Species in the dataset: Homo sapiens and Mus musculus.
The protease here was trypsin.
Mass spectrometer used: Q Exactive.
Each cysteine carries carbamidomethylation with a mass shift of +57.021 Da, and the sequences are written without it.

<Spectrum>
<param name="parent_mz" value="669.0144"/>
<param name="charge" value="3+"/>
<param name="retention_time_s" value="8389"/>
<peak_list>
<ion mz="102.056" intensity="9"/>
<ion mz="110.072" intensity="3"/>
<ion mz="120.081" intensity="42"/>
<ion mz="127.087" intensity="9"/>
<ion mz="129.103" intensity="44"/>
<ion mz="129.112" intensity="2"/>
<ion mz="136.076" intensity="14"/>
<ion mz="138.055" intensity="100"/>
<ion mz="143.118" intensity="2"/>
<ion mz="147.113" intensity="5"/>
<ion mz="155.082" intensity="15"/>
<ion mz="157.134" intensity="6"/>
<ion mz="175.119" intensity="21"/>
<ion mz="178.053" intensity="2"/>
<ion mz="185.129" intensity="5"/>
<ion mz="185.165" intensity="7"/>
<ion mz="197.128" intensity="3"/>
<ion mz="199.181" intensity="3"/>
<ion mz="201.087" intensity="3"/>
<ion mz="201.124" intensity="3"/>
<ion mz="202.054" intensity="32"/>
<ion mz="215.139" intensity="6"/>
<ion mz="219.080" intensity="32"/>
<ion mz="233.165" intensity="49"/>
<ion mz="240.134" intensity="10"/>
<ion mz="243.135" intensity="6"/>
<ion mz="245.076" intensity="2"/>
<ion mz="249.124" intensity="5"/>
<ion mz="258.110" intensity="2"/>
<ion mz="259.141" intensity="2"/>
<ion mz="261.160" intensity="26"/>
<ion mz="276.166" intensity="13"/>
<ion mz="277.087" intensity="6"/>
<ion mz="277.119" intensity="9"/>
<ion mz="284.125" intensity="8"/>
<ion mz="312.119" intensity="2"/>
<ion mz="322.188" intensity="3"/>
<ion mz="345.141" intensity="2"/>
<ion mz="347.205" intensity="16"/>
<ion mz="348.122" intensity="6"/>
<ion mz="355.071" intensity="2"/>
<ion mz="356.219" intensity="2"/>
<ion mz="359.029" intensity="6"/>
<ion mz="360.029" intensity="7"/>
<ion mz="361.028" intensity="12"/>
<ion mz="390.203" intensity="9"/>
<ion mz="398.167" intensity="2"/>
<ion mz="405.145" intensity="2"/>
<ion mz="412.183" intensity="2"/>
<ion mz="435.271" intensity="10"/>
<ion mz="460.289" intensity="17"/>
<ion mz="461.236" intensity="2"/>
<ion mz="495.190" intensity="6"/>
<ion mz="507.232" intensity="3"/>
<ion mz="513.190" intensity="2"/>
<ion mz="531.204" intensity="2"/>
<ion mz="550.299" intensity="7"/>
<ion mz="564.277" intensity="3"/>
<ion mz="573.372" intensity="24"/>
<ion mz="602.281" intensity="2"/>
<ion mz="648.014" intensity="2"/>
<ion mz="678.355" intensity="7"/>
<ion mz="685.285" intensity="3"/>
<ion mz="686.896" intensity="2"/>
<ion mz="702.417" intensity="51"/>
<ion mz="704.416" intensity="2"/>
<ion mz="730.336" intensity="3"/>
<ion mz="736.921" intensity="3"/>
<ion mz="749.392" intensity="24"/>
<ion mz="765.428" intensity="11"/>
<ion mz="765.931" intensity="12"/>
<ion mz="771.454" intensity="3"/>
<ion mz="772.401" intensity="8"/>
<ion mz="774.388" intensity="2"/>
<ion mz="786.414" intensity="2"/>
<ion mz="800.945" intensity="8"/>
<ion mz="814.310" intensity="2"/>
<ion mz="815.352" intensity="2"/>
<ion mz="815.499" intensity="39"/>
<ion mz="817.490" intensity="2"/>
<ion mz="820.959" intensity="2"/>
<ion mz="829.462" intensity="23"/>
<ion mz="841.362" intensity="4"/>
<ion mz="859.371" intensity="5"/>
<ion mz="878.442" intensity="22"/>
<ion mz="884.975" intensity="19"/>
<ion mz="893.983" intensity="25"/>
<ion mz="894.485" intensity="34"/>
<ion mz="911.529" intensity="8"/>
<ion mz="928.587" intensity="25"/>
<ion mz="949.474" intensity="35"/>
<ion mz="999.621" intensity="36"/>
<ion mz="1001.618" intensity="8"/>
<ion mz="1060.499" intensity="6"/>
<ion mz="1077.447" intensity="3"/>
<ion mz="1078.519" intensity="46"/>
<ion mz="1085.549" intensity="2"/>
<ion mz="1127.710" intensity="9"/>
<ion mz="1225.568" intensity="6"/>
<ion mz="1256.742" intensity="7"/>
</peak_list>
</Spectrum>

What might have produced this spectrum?
AM[Oxidation]EGAGTDEKALIEILATR
Conf.: 99%

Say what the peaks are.
102.056,immonium E
129.112,immonium R
155.082,b2-CH4SO
175.119,y1
219.080,b2
258.110,int. EGA
259.141,y2-NH3
276.166,y2
284.125,b3-CH4SO
345.141,int. AGTD
347.205,y3
348.122,b3
356.219,int. LIE
405.145,b4
412.183,b5-CH4SO
460.289,y4
573.372,y5
685.285,b8-CH4SO
702.417,y6
736.921,y13^2
765.428,y14^2
765.931,y14^2 M+1
800.945,y15^2
815.499,y7
829.462,y16^2
884.975,y17-H2O^2
893.983,y17^2
894.485,y17^2 M+1
928.587,y8
999.621,y9
1077.447,b11
1127.710,y10